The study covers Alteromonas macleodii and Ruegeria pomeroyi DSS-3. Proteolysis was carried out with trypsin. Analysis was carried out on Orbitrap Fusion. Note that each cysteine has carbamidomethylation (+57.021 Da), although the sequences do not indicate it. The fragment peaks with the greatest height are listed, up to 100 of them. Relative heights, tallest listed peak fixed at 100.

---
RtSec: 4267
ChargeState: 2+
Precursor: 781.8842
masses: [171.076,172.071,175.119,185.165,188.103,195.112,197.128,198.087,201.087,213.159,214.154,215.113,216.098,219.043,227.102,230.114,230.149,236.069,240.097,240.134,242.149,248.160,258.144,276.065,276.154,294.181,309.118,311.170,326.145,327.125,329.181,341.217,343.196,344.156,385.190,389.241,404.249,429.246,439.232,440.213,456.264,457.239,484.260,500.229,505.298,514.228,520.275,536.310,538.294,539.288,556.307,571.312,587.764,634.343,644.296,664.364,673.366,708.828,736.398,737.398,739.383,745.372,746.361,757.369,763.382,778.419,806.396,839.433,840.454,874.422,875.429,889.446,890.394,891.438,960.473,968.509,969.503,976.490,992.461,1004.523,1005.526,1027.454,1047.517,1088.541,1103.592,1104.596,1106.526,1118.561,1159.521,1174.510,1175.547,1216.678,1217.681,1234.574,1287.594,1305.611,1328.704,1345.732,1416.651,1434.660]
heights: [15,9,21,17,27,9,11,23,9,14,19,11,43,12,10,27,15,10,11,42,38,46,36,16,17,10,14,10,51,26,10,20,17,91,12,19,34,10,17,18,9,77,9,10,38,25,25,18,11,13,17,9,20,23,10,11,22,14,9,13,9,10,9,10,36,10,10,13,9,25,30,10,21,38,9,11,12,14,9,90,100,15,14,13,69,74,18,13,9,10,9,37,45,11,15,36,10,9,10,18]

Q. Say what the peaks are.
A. {"230.149": "a2", "240.134": "b2-H2O", "258.144": "b2", "276.154": "y2", "311.170": "b3-H2O", "329.181": "b3", "389.241": "y3", "440.213": "b4-H2O", "514.228": "b9^2", "536.310": "y4", "587.764": "b10^2", "644.296": "b11^2", "673.366": "y5", "708.828": "b12^2", "875.429": "y7", "890.394": "b8", "976.490": "y8", "1027.454": "b9", "1174.510": "b10", "1234.574": "y10", "1287.594": "b11", "1305.611": "y11", "1416.651": "b12", "1434.660": "y12"}

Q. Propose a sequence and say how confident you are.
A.
  KEAEETAMHFLEK (very likely)
Likely co-fragmented peptide: NTQLVLQEETGVTK/2 at m/z 780.41, with b2 216.098, y2 248.160, b3 344.156, y4 404.249, b4 457.239, y5 505.298, b5 556.307, y6 634.343, y7 763.382, y8 891.438, y9 1004.523, y10 1103.592, y11 1216.678